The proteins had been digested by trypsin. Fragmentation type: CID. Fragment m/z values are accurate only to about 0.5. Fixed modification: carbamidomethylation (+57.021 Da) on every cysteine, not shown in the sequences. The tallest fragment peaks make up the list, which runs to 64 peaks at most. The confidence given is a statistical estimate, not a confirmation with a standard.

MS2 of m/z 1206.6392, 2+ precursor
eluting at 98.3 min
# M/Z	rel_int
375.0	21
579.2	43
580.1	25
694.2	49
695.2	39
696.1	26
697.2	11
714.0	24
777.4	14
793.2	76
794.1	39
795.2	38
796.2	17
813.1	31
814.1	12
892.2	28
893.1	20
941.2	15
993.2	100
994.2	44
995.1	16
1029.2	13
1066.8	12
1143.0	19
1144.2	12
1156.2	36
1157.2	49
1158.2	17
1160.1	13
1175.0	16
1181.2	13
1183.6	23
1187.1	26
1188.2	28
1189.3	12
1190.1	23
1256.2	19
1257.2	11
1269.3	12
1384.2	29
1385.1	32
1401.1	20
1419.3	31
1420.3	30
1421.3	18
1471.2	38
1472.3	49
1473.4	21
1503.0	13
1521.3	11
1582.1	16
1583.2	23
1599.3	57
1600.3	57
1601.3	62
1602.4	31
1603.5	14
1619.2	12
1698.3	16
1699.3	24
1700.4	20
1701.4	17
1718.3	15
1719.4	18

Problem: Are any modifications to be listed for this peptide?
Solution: No, nothing to report.

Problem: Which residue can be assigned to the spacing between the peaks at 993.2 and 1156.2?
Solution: For a gap of 163.0, the match is tyrosine (Y), with residue mass 163.1.

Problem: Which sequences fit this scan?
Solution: ATSDLLLVQSDLYTVVDGFVTR, very strong, 99%

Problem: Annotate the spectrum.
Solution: 375.0 y3, 579.2 y5, 694.2 y6, 793.2 y7, 892.2 y8, 993.2 y9, 1156.2 y10, 1269.3 y11, 1471.2 y13, 714.0 b7, 813.1 b8, 941.2 b9, 1256.2 b12, 1419.3 b13, 794.1 y7 isotope, 814.1 b8 isotope, 893.1 y8 isotope, 994.2 y9 isotope, 1257.2 b12 isotope, 1420.3 b13 isotope

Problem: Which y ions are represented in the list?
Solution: y3, y5, y6, y7, y8, y9, y10, y11 and y13.

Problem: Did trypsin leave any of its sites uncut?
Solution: Count: 0.